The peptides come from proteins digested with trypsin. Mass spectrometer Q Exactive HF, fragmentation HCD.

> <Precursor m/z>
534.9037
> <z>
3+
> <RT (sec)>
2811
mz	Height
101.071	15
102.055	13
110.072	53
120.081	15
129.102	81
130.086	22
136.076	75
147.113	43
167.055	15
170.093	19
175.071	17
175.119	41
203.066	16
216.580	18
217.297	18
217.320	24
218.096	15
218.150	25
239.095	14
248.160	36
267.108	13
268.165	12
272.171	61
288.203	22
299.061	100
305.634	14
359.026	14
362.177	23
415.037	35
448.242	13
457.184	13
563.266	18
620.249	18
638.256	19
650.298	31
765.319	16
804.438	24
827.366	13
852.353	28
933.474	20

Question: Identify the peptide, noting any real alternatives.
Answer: YSHSYLSDSDTEAK [high, 99%]

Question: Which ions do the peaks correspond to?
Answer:
147.113,y1
218.150,y2
448.242,y4
563.266,y5
650.298,y6
765.319,y7
852.353,y8
638.256,b5
129.102,y1-H2O
130.086,y1-NH3
457.184,b4-H2O
620.249,b5-H2O
102.055,E immonium
110.072,H immonium
136.076,Y immonium

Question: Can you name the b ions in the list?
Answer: b5.

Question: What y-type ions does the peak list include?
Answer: y1, y2, y4, y5, y6, y7 and y8.